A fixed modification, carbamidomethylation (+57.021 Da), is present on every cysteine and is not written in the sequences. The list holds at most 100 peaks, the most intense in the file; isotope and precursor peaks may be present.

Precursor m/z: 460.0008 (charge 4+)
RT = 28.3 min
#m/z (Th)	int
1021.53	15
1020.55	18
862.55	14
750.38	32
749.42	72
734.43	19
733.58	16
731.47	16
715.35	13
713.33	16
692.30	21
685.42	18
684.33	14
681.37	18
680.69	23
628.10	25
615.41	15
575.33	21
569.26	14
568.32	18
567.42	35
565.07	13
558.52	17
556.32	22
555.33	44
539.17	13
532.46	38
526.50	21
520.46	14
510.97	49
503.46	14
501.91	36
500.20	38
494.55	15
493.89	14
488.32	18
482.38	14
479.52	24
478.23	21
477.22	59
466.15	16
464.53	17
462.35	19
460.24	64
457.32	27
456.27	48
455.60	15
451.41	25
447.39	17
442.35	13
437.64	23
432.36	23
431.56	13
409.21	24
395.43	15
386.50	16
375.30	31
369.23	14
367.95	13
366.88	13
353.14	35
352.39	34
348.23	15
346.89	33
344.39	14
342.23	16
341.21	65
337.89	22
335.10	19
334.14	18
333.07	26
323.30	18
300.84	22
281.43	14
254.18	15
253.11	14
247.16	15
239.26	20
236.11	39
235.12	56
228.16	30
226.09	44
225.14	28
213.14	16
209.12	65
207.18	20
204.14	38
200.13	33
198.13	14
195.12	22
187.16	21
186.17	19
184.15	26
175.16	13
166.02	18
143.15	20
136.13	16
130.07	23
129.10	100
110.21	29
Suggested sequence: NKPHLNIGTIGHVDHGK (99%)
PTMs: none
Chemical formula: C80H129N27O23
Bond coverage: 13 of 16
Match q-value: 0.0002
Order taken from the database: N1-K2, L5-N6, G16-K17
Peak identities:
110.21 → Imm-H
129.10 → y1-H2O
186.17 → y2-H2O
187.16 → y2-NH3
204.14 → y2
225.14 → b2-H2O
226.09 → b2-NH3
239.26 → b4++
341.21 → y3
346.89 → y6++
375.30 → y7++
409.21 → b7++
456.27 → y4
477.22 → b4
478.23 → b4 M+1
482.38 → y9++
488.32 → b9++
500.20 → y14+++
510.97 → y10++
532.46 → y15+++
555.33 → y5
556.32 → y5 M+1
567.42 → y11++
692.30 → y6
749.42 → y7
750.38 → y7 M+1
1020.55 → y10
1021.53 → y10 M+1

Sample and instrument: Species in the dataset: Rhizobium sp. Leaf68 and Sphingomonas sp. Leaf257. Enzyme used for proteolysis: trypsin. Fragmentation was carried out by HCD, with Orbitrap Fusion as the instrument. Fragment tolerance: 0.5 m/z.